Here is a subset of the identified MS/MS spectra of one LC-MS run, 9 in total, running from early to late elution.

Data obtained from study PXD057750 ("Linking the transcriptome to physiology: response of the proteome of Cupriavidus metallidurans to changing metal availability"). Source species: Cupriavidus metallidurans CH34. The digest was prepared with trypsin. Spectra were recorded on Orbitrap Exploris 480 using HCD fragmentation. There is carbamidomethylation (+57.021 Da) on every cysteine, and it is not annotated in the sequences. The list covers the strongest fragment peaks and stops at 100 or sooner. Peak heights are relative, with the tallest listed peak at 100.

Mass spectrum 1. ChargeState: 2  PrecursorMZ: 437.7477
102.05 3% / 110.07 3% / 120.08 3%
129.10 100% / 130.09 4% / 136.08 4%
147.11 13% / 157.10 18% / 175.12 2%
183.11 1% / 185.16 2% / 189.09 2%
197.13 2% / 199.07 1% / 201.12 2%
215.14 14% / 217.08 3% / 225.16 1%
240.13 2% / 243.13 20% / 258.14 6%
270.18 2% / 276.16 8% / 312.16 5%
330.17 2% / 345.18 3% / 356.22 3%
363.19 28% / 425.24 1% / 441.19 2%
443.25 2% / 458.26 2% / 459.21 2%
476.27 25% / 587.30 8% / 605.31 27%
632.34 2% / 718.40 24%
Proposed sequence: GVIEISEK (prob. 0.99)
Modified residues: none; Taxon: Cupriavidus metallidurans; Neutral mass: 873.481 Da
Ion assignments:
immonium E	102.05
a2	129.10
y1-NH3	130.09
y1	147.11
b2	157.10
IS-H2O internal	183.11
SE-CO internal	189.09
SE-H2O internal	199.07
IS internal	201.12
IE-CO internal	215.14
SE internal	217.08
IE internal	243.13
y2-H2O	258.14
b3	270.18
y2	276.16
EIS-H2O internal	312.16
EIS internal	330.17
y3-H2O	345.18
IEI internal	356.22
y3	363.19
IEIS internal	443.25
y4-H2O	458.26
EISE internal	459.21
y4	476.27
y5-H2O	587.30
y5	605.31
y6	718.40

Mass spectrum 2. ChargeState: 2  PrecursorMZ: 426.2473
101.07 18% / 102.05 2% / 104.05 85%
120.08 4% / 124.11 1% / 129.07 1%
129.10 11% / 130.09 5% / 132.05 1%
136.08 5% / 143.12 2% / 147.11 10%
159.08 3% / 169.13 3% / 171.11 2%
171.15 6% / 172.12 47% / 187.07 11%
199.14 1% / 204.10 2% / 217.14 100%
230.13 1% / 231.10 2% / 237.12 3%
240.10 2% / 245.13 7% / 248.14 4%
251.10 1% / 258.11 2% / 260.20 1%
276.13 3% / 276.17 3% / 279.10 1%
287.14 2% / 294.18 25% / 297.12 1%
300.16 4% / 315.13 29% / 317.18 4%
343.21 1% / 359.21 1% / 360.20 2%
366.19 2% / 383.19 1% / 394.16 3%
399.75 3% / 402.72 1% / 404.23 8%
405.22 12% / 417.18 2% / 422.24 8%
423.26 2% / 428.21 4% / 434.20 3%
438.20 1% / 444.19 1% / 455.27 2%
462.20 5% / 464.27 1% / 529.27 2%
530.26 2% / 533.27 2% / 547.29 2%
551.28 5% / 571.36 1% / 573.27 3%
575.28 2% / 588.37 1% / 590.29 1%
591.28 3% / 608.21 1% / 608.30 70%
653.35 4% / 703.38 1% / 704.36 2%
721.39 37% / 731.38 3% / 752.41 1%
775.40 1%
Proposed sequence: VVTEYLK (prob. 0.90)
Modified residues: none; Taxon: Cupriavidus metallidurans; Neutral mass: 850.480 Da
Ion assignments:
immonium E	102.05
y1-H2O	129.10
y1-NH3	130.09
immonium Y	136.08
y1	147.11
a2	171.15
b2	199.14
y2	260.20
y3	423.26
y5	653.35
y6	752.41

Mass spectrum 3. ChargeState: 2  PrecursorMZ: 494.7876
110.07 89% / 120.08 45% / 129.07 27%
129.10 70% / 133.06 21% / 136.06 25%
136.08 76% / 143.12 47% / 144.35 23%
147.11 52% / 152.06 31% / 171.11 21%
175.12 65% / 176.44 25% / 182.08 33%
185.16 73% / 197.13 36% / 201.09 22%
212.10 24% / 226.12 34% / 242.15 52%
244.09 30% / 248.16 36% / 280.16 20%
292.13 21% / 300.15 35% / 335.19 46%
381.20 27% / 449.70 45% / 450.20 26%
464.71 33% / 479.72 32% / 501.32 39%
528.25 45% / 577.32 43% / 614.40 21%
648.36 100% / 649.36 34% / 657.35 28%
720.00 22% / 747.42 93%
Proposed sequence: GAIVAELSTK (prob. 0.99)
Modified residues: none; Taxon: Cupriavidus metallidurans; Neutral mass: 987.561 Da
Ion assignments:
b2	129.07
y1-H2O	129.10
y1	147.11
b3	242.15
y2	248.16
VAE internal	300.15
y3	335.19
y5	577.32
y6	648.36
y7	747.42

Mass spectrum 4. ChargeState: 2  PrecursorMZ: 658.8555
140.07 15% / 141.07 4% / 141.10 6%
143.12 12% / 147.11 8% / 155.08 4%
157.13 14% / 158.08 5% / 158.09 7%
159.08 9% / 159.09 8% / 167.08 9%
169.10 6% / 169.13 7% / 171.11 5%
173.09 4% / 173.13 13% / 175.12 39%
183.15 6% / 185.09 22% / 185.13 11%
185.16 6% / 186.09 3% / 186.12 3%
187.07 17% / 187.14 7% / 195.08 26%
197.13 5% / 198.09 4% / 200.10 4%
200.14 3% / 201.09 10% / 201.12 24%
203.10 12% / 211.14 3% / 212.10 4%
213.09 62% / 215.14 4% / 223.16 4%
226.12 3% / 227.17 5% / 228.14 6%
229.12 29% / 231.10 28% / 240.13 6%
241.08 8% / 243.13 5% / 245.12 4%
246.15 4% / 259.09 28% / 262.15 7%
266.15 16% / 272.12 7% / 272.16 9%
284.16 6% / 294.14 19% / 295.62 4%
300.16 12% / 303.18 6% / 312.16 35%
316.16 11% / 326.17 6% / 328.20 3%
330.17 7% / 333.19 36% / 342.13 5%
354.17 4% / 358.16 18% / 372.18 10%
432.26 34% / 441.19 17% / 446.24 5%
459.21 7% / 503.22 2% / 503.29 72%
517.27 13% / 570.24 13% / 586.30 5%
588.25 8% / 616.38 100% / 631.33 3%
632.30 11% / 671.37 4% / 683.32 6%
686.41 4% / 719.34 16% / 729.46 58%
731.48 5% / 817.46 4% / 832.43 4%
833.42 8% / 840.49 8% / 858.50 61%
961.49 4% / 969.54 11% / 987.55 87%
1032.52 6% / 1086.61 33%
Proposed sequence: ETVEEILAVASR (prob. 0.99)
Modified residues: none; Taxon: Cupriavidus metallidurans; Neutral mass: 1315.696 Da
Ion assignments:
AS-H2O internal	141.07
AV-CO internal	143.12
LA-CO internal	157.13
y1-NH3	158.09
AS internal	159.08
AV internal	171.11
TV-CO internal	173.13
y1	175.12
LA internal	185.13
TV internal	201.12
a2	203.10
b2-H2O	213.09
EI-CO internal	215.14
IL internal	227.17
VE internal	229.12
b2	231.10
EE-H2O internal	241.08
EI internal	243.13
y2-NH3	245.12
EE internal	259.09
y2	262.15
b3-H2O	312.16
y3-NH3	316.16
b3	330.17
y3	333.19
VEE internal	358.16
EEI internal	372.18
y4	432.26
b4-H2O	441.19
b4	459.21
y5	503.29
b5-H2O	570.24
b5	588.25
y6	616.38
b6-H2O	683.32
y7	729.46
y8-H2O	840.49
y8	858.50
y9-H2O	969.54
y9	987.55
y10	1086.61

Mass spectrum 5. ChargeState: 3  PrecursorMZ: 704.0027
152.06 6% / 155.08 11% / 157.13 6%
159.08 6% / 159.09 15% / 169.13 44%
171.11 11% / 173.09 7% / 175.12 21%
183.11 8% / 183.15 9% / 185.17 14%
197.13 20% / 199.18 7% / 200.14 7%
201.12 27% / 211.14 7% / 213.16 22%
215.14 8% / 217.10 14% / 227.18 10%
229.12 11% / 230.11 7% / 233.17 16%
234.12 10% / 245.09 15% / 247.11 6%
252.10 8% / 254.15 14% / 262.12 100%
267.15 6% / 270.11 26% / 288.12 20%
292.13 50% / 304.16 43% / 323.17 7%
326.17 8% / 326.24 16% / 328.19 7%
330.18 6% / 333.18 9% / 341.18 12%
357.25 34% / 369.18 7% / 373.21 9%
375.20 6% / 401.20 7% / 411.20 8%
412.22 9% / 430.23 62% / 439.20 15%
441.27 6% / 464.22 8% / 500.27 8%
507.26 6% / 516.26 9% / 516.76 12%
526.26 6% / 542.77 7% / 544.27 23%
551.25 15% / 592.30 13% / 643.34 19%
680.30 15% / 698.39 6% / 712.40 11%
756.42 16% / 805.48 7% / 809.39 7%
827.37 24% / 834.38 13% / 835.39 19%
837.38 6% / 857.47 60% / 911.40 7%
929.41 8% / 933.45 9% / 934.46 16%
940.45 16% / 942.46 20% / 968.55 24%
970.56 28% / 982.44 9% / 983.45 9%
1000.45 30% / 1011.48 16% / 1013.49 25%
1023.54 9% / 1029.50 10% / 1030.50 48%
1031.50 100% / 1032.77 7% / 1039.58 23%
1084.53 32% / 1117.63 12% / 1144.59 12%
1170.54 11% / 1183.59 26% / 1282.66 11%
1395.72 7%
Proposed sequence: EVWNRDEAVALFESMGEK (prob. 0.90)
Modified residues: none; Taxon: Cupriavidus metallidurans; Neutral mass: 2108.986 Da
Ion assignments:
immonium W	159.09
a2	201.12
b2	229.12
y3	333.18
y4	464.22
y5	551.25
y6	680.30
y7	827.37
b7-H2O	911.40
b7	929.41
y8	940.45
b17++	982.44
b8	1000.45
y9	1011.48
b10	1170.54
Looks chimeric with: DGPVAYFSTLPIK [z=2] - b3 270.11, y3 357.25, b4 369.18, y7 805.48, b8 837.38, y8 968.55, y9 1039.58

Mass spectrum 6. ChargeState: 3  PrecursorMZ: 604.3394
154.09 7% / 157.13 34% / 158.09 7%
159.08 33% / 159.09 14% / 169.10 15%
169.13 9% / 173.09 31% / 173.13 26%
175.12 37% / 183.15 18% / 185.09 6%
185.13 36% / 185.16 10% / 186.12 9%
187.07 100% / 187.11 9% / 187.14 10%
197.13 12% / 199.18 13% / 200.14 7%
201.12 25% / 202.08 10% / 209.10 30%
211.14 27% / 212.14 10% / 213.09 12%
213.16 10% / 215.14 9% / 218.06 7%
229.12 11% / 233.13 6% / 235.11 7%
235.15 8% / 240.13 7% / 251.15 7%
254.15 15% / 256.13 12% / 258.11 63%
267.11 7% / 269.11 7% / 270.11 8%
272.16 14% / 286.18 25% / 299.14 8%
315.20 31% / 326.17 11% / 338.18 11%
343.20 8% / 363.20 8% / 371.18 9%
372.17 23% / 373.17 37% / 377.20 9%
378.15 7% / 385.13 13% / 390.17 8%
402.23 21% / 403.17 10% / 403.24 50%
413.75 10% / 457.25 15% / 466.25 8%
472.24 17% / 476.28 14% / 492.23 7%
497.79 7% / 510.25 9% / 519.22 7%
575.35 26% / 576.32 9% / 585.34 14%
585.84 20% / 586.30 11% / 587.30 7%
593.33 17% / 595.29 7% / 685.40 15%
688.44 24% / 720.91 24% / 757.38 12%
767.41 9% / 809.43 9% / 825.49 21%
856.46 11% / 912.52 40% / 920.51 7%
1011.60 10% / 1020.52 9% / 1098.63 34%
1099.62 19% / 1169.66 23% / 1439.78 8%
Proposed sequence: GEALASIASVSHLVLTSR (prob. 0.99)
Modified residues: none; Taxon: Cupriavidus metallidurans; Neutral mass: 1809.996 Da
Ion assignments:
y1-NH3	158.09
a2	159.08
y1	175.12
b2	187.07
LAS-H2O internal	254.15
b3	258.11
LAS internal	272.16
SHL internal	338.18
ALAS internal	343.20
y3	363.20
y4	476.28
y9-NH3++	497.79
y5	575.35
y11-H2O++	576.32
y11++	585.34
y11++ M+1	585.84
y13++	685.40
y6	688.44
y14++	720.91
y7	825.49
y8	912.52
y9	1011.60
y10	1098.63
y11	1169.66

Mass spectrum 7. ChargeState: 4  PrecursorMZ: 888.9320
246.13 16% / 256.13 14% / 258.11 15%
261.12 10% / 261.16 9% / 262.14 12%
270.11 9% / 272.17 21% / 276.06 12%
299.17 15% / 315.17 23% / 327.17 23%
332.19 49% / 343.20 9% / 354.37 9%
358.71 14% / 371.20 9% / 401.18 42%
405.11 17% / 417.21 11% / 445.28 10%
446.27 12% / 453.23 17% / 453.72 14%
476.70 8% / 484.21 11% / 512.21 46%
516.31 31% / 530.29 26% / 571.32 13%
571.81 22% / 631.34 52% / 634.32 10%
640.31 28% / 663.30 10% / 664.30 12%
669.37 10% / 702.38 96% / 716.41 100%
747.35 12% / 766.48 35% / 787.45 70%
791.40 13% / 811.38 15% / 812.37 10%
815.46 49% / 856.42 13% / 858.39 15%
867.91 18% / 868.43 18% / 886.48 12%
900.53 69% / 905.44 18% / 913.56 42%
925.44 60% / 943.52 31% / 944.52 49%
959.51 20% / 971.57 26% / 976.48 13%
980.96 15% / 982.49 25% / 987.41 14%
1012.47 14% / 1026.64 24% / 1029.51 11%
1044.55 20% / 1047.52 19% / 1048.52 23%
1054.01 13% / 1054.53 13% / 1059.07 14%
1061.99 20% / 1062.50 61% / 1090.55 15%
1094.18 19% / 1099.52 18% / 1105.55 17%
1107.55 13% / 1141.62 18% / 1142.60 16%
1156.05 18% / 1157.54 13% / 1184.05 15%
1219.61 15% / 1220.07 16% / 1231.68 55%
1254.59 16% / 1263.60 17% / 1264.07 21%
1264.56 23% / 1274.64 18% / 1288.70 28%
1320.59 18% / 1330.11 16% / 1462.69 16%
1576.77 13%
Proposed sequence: KLIAGPSVFICDECIDLCNEIIRDEASATDK (prob. 0.90)
Modified residues: only the fixed ones; Taxon: Cupriavidus metallidurans; Neutral mass: 3551.699 Da
Ion assignments:
y2	262.14
b8	766.48
y14++	811.38
y15++	867.91
b9	913.56
y16++	925.44
b10	1026.64
y18++	1061.99
y10	1105.55
y20++	1184.05
y22++	1320.59
Looks chimeric with: AKPDGYTLLMTSTGPYAIAPALYPR [z=3] - y2 272.17, y6 716.41, y7 787.45, y8 900.53, y9 971.57, y11 1231.68

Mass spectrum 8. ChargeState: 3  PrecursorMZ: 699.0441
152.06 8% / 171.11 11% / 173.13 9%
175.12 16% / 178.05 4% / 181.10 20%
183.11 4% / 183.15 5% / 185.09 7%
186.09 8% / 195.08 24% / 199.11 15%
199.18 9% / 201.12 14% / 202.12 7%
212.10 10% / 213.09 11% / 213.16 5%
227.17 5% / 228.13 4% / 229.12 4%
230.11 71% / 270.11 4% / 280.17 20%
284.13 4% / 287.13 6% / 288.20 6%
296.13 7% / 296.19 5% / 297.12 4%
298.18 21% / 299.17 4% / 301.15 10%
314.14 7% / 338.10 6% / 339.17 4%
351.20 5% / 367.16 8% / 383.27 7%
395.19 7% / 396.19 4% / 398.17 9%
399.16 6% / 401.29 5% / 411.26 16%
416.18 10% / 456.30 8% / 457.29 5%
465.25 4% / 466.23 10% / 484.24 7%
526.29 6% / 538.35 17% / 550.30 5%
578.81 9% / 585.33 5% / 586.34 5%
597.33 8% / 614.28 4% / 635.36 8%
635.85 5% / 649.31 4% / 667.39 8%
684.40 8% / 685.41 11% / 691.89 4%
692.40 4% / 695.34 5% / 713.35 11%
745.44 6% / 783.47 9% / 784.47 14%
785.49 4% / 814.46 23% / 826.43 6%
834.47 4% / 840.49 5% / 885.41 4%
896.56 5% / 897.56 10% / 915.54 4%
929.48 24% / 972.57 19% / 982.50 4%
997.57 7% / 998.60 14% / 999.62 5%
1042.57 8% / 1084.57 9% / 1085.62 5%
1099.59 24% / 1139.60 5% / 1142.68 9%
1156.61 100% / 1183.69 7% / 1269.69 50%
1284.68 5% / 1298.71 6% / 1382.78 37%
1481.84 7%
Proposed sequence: TQADPTVLLGGLDFEHLLR (prob. 0.99)
Modified residues: none; Taxon: Cupriavidus metallidurans; Neutral mass: 2094.110 Da
Ion assignments:
LG internal	171.11
y1	175.12
PT-H2O internal	181.10
PT internal	199.11
LL-CO internal	199.18
a2	202.12
b2-H2O	212.10
b2-NH3	213.09
VL internal	213.16
LL internal	227.17
LGG internal	228.13
b2	230.11
PTV-H2O internal	280.17
b3-NH3	284.13
y2	288.20
DPT-H2O internal	296.13
PTV internal	298.18
b3	301.15
DPT internal	314.14
VLLG internal	383.27
b4-H2O	398.17
y3	401.29
PTVL internal	411.26
b4	416.18
y7++	465.25
y4	538.35
y9++	550.30
y10++	578.81
b6	614.28
y11++	635.36
y5	667.39
y12++	691.89
y12++ M+1	692.40
b7-H2O	695.34
b7	713.35
y6	814.46
b8	826.43
y15++	840.49
y7	929.48
y8	1042.57
y9	1099.59
y10-NH3	1139.60
y10	1156.61
y11	1269.69
y12	1382.78
y13	1481.84
Looks chimeric with: ISLSYLEQLFGK [z=2] - b2 201.12, y3 351.20, y7 834.47, y9 1084.57, y11 1284.68

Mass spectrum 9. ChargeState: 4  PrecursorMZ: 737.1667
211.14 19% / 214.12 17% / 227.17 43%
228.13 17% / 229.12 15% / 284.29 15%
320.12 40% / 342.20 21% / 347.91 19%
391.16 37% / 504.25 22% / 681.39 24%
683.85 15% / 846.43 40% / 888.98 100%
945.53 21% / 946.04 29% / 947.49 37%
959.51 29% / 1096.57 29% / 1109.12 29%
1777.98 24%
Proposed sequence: LLDFGAIVNILPGKDGLLHISEIVNER (prob. 0.90)
Modified residues: none; Taxon: Cupriavidus metallidurans; Neutral mass: 2944.638 Da
Ion assignments:
LP internal	211.14
VN internal	214.12
b2	227.17
NI internal	228.13
DFG internal	320.12
b3	342.20
DFGA internal	391.16
y12-H2O++	681.39
y7	846.43
y16++	888.98
y17++	945.53
y17++ M+1	946.04
y8	959.51
y9	1096.57